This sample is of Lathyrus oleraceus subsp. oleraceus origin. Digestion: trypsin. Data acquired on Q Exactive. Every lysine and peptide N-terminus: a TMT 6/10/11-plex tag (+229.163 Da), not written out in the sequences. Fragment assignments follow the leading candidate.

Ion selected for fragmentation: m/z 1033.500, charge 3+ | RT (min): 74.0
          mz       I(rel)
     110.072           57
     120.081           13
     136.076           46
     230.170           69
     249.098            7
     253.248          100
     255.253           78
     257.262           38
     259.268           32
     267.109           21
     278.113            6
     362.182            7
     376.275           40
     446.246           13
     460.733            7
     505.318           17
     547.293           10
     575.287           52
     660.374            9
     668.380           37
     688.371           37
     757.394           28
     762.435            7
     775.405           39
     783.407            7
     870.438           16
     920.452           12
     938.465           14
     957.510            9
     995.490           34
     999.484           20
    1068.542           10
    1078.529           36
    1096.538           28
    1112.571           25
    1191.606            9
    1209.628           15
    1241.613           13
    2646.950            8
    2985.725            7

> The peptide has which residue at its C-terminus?
Lysine (K).

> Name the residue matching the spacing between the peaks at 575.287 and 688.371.
The residue mass of leucine or isoleucine (L/I) is 113.084, which matches the gap of 113.084.

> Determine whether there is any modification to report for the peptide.
No modification to report.

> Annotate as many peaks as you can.
376.275 -> y1, 505.318 -> y2, 668.380 -> y3, 783.407 -> y4, 870.438 -> y5, 999.484 -> y6, 1112.571 -> y7, 1241.613 -> y8, 446.246 -> b2, 575.287 -> b3, 688.371 -> b4, 775.405 -> b5, 938.465 -> b6, 995.490 -> b7, 1096.538 -> b8, 1209.628 -> b9, 757.394 -> b5-H2O, 920.452 -> b6-H2O, 1078.529 -> b8-H2O, 1191.606 -> b9-H2O, 547.293 -> a3, 660.374 -> a4, 1068.542 -> a8, 249.098 -> int(HE-H2O), 267.109 -> int(HE), 278.113 -> int(YN), 110.072 -> imm H, 120.081 -> imm F, 136.076 -> imm Y, 230.170 -> intact tag

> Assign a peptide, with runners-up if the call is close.
SEEISYGTLYNSFHELESDYEK
P(correct): 0.99

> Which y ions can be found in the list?
y1, y2, y3, y4, y5, y6, y7 and y8.

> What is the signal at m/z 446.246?
What appears at m/z 446.246 is b2, namely the first 2 residues (SE), charge 1+.

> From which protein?
Soyasapogenol B glucuronide galactosyltransferase (KIW84_034061, A0A9D4Y1Q5, Pisum sativum), residues 213 to 234.